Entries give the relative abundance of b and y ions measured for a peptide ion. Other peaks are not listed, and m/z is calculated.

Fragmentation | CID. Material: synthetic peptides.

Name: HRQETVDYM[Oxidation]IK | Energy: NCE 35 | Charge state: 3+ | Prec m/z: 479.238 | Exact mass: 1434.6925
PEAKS
    147.1128 | 8 <y1>
    147.5873 | 8 <b2 2+>
    204.1198 | 1 <y3 2+>
    260.1969 | 8 <y2>
    285.6514 | 1 <y4 2+>
    294.1673 | 12 <b2>
    343.1649 | 5 <y5 2+>
    392.6991 | 7 <y6 2+>
    407.2323 | 7 <y3>
    422.2259 | 4 <b3>
    433.7094 | 3 <b7 2+>
    507.7443 | 9 <y8 2+>
    515.2410 | 52 <b8 2+>
    551.2685 | 14 <b4>
    570.2956 | 62 <y4>
    588.7587 | 48 <b9 2+>
    645.3008 | 22 <b10 2+>
    649.8241 | 18 <y10 2+>
    652.3162 | 15 <b5>
    685.3225 | 100 <y5>
    751.3846 | 7 <b6>
    784.3909 | 28 <y6>
    866.4115 | 7 <b7>
    885.4387 | 11 <y7>
    1014.4812 | 1 <y8>
    1029.4749 | 2 <b8>
    1142.5398 | 1 <y9>
    1176.5103 | 1 <b9>

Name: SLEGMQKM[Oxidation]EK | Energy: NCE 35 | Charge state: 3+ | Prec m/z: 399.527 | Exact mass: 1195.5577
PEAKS
    147.1128 | 1 <y1>
    201.1234 | 16 <b2>
    212.0990 | 1 <y3 2+>
    276.1465 | 1 <y4 2+>
    276.1554 | 1 <y2>
    330.1660 | 2 <b3>
    340.1758 | 1 <y5 2+>
    387.1874 | 1 <b4>
    387.6944 | 9 <b7 2+>
    405.6960 | 1 <y6 2+>
    423.1908 | 1 <y3>
    434.2068 | 17 <y7 2+>
    461.2121 | 1 <b8 2+>
    498.7281 | 100 <y8 2+>
    555.2701 | 4 <y9 2+>
    646.2865 | 1 <b6>
    679.3444 | 1 <y5>
    774.3815 | 1 <b7>
    921.4169 | 1 <b8>

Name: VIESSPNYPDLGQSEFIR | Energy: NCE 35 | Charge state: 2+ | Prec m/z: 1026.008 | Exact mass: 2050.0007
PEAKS
    288.2030 | 1 <y2>
    342.2024 | 1 <b3>
    429.2344 | 1 <b4>
    435.2714 | 4 <y3>
    516.2664 | 4 <b5>
    564.3140 | 2 <y4>
    581.2986 | 1 <y10 2+>
    613.3192 | 4 <b6>
    651.3461 | 9 <y5>
    662.8303 | 1 <y11 2+>
    719.8517 | 1 <y12 2+>
    727.3621 | 4 <b7>
    768.3781 | 25 <y13 2+>
    779.4046 | 2 <y6>
    811.8941 | 11 <y14 2+>
    836.4261 | 22 <y7>
    855.4101 | 14 <y15 2+>
    890.4254 | 25 <b8>
    919.9314 | 11 <y16 2+>
    949.5101 | 10 <y8>
    976.4734 | 1 <y17 2+>
    987.4782 | 1 <b9>
    1064.5371 | 3 <y9>
    1102.5051 | 3 <b10>
    1161.5898 | 100 <y10>
    1215.5892 | 8 <b11>
    1272.6107 | 1 <b12>
    1324.6532 | 11 <y11>
    1400.6692 | 3 <b13>
    1438.6962 | 2 <y12>
    1487.7013 | 1 <b14>
    1535.7489 | 42 <y13>
    1616.7439 | 1 <b15>
    1622.7809 | 4 <y14>
    1709.8130 | 2 <y15>
    1763.8123 | 1 <b16>
    1838.8556 | 1 <y16>
    1876.8964 | 3 <b17>

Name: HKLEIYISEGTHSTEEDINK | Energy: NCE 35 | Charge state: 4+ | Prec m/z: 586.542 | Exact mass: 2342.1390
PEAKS
    170.1008 | 1 <b4 3+>
    190.1263 | 1 <b3 2+>
    245.1370 | 4 <y4 2+>
    261.1557 | 3 <y2>
    262.1499 | 3 <b6 3+>
    266.1612 | 2 <b2>
    311.1896 | 4 <b5 2+>
    358.1684 | 2 <y9 3+>
    371.8695 | 2 <b9 3+>
    374.1796 | 10 <y6 2+>
    374.2398 | 10 <y3>
    379.2452 | 25 <b3>
    390.8766 | 8 <b10 3+>
    391.8509 | 1 <y10 3+>
    392.7213 | 16 <b6 2+>
    424.5592 | 2 <b11 3+>
    449.2633 | 27 <b7 2+>
    468.2195 | 4 <y8 2+>
    470.2455 | 9 <b12 3+>
    482.8830 | 7 <y13 3+>
    489.2667 | 8 <y4>
    492.7793 | 5 <b8 2+>
    499.2562 | 7 <b13 3+>
    508.2878 | 8 <b4>
    520.5776 | 7 <y14 3+>
    536.7489 | 19 <y9 2+>
    557.3006 | 12 <b9 2+>
    574.9321 | 22 <y15 3+>
    575.9529 | 9 <b15 3+>
    612.6268 | 3 <y16 3+>
    615.7835 | 12 <y11 2+>
    618.3093 | 4 <y5>
    621.3719 | 12 <b5>
    636.3351 | 3 <b11 2+>
    655.6410 | 3 <y17 3+>
    657.3094 | 9 <b17 3+>
    680.3047 | 15 <y12 2+>
    693.3356 | 3 <y18 3+>
    695.0042 | 7 <b18 3+>
    704.8646 | 7 <b12 2+>
    723.8208 | 100 <y13 2+>
    733.0184 | 6 <b19 3+>
    747.3519 | 4 <y6>
    748.3806 | 8 <b13 2+>
    780.3629 | 37 <y14 2+>
    784.4352 | 15 <b6>
    798.9045 | 30 <b14 2+>
    848.3996 | 4 <y7>
    861.8945 | 14 <y15 2+>
    863.4258 | 5 <b15 2+>
    897.5193 | 5 <b7>
    918.4365 | 2 <y16 2+>
    935.4316 | 3 <y8>
    984.5513 | 1 <b8>
    1039.4999 | 1 <y18 2+>
    1042.0026 | 1 <b18 2+>
    1072.4906 | 1 <y9>
    1170.6154 | 1 <b10>
    1173.5382 | 1 <y10>
    1446.6343 | 1 <y13>

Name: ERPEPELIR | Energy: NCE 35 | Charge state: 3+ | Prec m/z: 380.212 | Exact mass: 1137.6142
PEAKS
    144.6051 | 1 <y2 2+>
    175.1190 | 5 <y1>
    192.1055 | 1 <b3 2+>
    201.1472 | 19 <y3 2+>
    256.6268 | 4 <b4 2+>
    286.1510 | 9 <b2>
    288.2030 | 50 <y2>
    305.1532 | 17 <b5 2+>
    314.1949 | 80 <y5 2+>
    369.6745 | 44 <b6 2+>
    401.2871 | 100 <y3>
    426.2165 | 18 <b7 2+>
    427.2425 | 11 <y7 2+>
    482.7585 | 4 <b8 2+>
    505.2931 | 3 <y8 2+>
    512.2463 | 31 <b4>
    530.3297 | 15 <y4>
    609.2991 | 3 <b5>
    627.3824 | 8 <y5>
    738.3417 | 5 <b6>

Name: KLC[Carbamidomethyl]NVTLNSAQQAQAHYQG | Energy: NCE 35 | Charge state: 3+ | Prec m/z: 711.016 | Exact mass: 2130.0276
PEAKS
    201.6121 | 1 <b3 2+>
    204.0979 | 1 <y2>
    242.1863 | 3 <b2>
    288.1323 | 2 <y5 2+>
    308.1678 | 2 <b5 2+>
    352.1616 | 5 <y6 2+>
    367.1612 | 10 <y3>
    402.2169 | 3 <b3>
    415.2336 | 3 <b7 2+>
    451.7094 | 7 <y8 2+>
    472.2551 | 11 <b8 2+>
    504.2201 | 34 <y4>
    515.7387 | 25 <y9 2+>
    515.7711 | 25 <b9 2+>
    516.2599 | 8 <b4>
    551.2573 | 33 <y10 2+>
    551.2897 | 33 <b10 2+>
    575.2573 | 37 <y5>
    594.7733 | 22 <y11 2+>
    615.3190 | 54 <b11 2+>
    615.3283 | 54 <b5>
    651.7947 | 11 <y12 2+>
    679.3483 | 100 <b12 2+>
    703.3158 | 20 <y6>
    714.8668 | 13 <b13 2+>
    716.3760 | 8 <b6>
    758.8606 | 9 <y14 2+>
    774.3529 | 43 <y7>
    778.8961 | 53 <b14 2+>
    808.3948 | 3 <y15 2+>
    814.4147 | 61 <b15 2+>
    829.4600 | 13 <b7>
    865.4163 | 5 <y16 2+>
    882.9442 | 63 <b16 2+>
    902.4115 | 26 <y8>
    943.5030 | 17 <b8>
    945.4316 | 6 <y17 2+>
    964.4758 | 65 <b17 2+>
    1001.9736 | 13 <y18 2+>
    1028.5051 | 5 <b18 2+>
    1030.4701 | 25 <y9>
    1030.5350 | 25 <b9>
    1101.5072 | 22 <y10>
    1101.5721 | 22 <b10>
    1188.5392 | 4 <y11>
    1229.6307 | 8 <b11>
    1302.5822 | 1 <y12>
    1357.6892 | 1 <b12>
    1428.7263 | 1 <b13>

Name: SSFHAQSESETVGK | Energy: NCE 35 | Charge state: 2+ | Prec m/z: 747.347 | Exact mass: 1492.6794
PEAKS
    303.2027 | 7 <y3>
    322.1397 | 1 <b3>
    373.1668 | 1 <b7 2+>
    375.1874 | 1 <y7 2+>
    404.2504 | 13 <y4>
    459.1987 | 25 <b4>
    481.2041 | 1 <b9 2+>
    518.2513 | 1 <y10 2+>
    530.2358 | 36 <b5>
    533.2930 | 4 <y5>
    545.7255 | 1 <b10 2+>
    586.7808 | 100 <y11 2+>
    596.2493 | 4 <b11 2+>
    620.3250 | 20 <y6>
    645.7835 | 1 <b12 2+>
    658.2944 | 27 <b6>
    660.3149 | 43 <y12 2+>
    674.2942 | 1 <b13 2+>
    703.8309 | 9 <y13 2+>
    749.3676 | 1 <y7>
    836.3996 | 48 <y8>
    874.3690 | 13 <b8>
    961.4010 | 5 <b9>
    964.4582 | 46 <y9>
    1035.4952 | 92 <y10>
    1090.4436 | 13 <b10>
    1172.5542 | 12 <y11>
    1191.4912 | 11 <b11>
    1290.5597 | 19 <b12>
    1319.6227 | 1 <y12>
    1347.5812 | 8 <b13>

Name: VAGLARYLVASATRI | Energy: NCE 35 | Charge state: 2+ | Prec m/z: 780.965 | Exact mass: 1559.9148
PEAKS
    228.1343 | 2 <b3>
    288.2030 | 2 <y2>
    341.2183 | 3 <b4>
    359.2163 | 1 <y7 2+>
    366.2136 | 1 <b7 2+>
    389.2507 | 2 <y3>
    412.2554 | 3 <b5>
    422.7556 | 2 <b8 2+>
    460.2878 | 6 <y4>
    472.2898 | 2 <b9 2+>
    497.2900 | 1 <y9 2+>
    547.3198 | 14 <y5>
    551.3244 | 5 <b11 2+>
    568.3566 | 21 <b6>
    575.3406 | 3 <y10 2+>
    610.8591 | 3 <y11 2+>
    618.3569 | 27 <y6>
    637.3668 | 6 <b13 2+>
    667.4012 | 5 <y12 2+>
    695.9119 | 4 <y13 2+>
    715.4174 | 100 <b14 2+>
    717.4254 | 30 <y7>
    731.4199 | 9 <b7>
    731.4304 | 9 <y14 2+>
    830.5094 | 27 <y8>
    844.5040 | 19 <b8>
    943.5724 | 29 <b9>
    993.5728 | 38 <y9>
    1014.6095 | 25 <b10>
    1101.6415 | 14 <b11>
    1149.6738 | 1 <y10>
    1172.6786 | 18 <b12>
    1220.7109 | 1 <y11>
    1273.7263 | 12 <b13>
    1333.7950 | 1 <y12>
    1390.8165 | 1 <y13>
    1429.8274 | 1 <b14>

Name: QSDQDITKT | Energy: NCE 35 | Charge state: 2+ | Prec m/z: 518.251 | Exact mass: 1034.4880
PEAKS
    216.0979 | 6 <b2>
    248.1605 | 69 <y2>
    331.1248 | 47 <b3>
    349.2082 | 100 <y3>
    353.1925 | 7 <y6 2+>
    410.7060 | 20 <y7 2+>
    454.2220 | 37 <y8 2+>
    458.7222 | 57 <b8 2+>
    459.1834 | 57 <b4>
    462.2922 | 72 <y4>
    574.2103 | 19 <b5>
    577.3192 | 67 <y5>
    687.2944 | 29 <b6>
    705.3777 | 23 <y6>
    788.3421 | 62 <b7>
    820.4047 | 28 <y7>
    907.4367 | 22 <y8>
    916.4371 | 13 <b8>